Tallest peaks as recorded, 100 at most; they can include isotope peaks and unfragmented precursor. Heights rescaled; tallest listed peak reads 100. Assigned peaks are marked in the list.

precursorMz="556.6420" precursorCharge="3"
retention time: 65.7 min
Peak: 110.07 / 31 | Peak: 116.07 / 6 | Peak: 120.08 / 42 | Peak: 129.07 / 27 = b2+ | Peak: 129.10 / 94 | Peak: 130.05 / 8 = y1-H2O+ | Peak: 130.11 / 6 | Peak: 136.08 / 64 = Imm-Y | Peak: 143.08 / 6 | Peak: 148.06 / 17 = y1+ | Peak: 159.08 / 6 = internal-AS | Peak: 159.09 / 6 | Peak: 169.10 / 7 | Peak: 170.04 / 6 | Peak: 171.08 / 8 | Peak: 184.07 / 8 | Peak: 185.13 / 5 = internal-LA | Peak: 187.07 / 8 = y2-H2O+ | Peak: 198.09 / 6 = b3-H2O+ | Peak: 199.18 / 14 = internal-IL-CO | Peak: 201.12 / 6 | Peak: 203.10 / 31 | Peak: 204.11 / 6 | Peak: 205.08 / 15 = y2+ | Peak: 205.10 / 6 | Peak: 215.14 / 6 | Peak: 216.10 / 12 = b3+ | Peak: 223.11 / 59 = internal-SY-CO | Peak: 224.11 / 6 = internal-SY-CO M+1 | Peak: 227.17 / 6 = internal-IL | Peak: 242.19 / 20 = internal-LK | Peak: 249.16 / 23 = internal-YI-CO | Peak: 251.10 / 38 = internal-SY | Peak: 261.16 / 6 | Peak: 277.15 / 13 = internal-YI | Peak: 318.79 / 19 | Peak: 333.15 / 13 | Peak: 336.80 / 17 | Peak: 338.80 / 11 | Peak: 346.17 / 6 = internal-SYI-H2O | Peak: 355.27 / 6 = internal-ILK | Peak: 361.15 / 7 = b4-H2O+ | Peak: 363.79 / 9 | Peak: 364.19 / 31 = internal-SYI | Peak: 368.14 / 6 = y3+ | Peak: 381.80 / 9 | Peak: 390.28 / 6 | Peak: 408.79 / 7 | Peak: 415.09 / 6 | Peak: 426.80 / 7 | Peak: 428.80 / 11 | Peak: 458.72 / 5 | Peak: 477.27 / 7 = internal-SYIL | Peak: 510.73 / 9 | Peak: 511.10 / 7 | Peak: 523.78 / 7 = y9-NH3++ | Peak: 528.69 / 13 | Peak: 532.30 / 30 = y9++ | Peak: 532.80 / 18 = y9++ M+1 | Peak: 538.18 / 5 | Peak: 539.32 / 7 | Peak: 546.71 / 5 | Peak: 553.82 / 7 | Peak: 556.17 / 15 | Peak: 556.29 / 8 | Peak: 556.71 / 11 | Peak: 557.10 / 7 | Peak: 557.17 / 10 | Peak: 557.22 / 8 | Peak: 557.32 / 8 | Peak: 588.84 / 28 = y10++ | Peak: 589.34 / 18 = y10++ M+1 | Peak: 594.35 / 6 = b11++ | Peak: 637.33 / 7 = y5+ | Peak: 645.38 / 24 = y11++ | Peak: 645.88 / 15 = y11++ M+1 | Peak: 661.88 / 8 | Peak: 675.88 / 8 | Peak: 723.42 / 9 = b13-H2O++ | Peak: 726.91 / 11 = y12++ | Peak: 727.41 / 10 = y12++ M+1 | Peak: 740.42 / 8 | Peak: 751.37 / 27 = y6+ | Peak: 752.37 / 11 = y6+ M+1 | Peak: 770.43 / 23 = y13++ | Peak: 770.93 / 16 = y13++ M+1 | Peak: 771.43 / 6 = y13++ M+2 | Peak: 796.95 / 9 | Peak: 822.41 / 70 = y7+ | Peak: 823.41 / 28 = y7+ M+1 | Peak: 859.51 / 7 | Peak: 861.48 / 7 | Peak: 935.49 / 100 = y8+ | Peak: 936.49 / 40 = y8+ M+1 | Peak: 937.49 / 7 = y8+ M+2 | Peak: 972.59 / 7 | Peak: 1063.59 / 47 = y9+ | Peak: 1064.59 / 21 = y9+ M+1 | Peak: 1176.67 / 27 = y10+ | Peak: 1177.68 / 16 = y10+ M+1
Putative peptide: GASYILKLANRLYGE
Conf.: 99%
Modifications: none; Calculated monoisotopic mass: 1666.9043 Da; Intensity explained: 64%; Cleavages seen: 13 of 14; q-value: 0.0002; Protein: Leukocyte elastase inhibitor (SERPINB1, P30740); Location: 81-95; Organism: Homo sapiens; Measured neutral mass: 1666.904 Da; Order not shown by the fragments: G1-A2

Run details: The sample was prepared from Homo sapiens. HLA class I (W6/32) and class II (Tü39, L243) peptide complexes immunoaffinity purified from tissue; peptides analysed by reversed-phase nanoLC-MS/MS on LTQ Orbitrap, five technical replicates per sample; Proteome Discoverer search, unspecific cleavage, 5% FDR. The sample: material: tumor tissue; clinical group: clear cell renal cell carcinoma; extract: HLA class II peptides (Tü39 and L243 immunoprecipitation). No protease was used to prepare these peptides. The peptide ions were fragmented by HCD; the mass spectrometer was LTQ Orbitrap.